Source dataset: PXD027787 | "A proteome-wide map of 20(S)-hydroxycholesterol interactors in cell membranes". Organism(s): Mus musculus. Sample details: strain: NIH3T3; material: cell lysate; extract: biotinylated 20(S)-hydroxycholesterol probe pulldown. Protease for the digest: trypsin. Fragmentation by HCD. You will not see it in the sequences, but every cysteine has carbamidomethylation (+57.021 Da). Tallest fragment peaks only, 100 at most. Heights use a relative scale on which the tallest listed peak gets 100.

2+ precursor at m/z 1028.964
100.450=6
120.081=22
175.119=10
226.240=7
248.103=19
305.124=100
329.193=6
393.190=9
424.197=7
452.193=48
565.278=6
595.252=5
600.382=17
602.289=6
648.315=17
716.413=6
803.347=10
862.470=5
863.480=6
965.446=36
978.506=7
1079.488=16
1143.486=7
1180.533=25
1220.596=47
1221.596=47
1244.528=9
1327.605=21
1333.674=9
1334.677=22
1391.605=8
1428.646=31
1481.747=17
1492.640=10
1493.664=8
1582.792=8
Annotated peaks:
  175.119 y1
  393.190 y3
  595.252 y5
  803.347 y7
  1143.486 y10
  1244.528 y11
  1391.605 y12
  1492.640 y13
  248.103 b2
  305.124 b3
  452.193 b4
  565.278 b5
  329.193 y3-64
  602.289 y6-64
  965.446 y9-64
  1079.488 y10-64
  1180.533 y11-64
  1327.605 y12-64
  1428.646 y13-64
  648.315 b6-18
  424.197 a4
  120.081 F immonium
Ranking:
* (+43.01)-GFGFITFTNPEHASDAM(+15.99)R 90%
PTMs: carbamylation on the N-terminus and oxidation on M17
Chemical formula: C90H129N25O29S
Share of listed intensity explained: 67%
Cleavages seen: 11 of 17
Protein match: RNA-binding protein 3 (Rbm3, O89086)
Location: 48-65
Taxon: Mus musculus
Precursor neutral mass: 2055.913 Da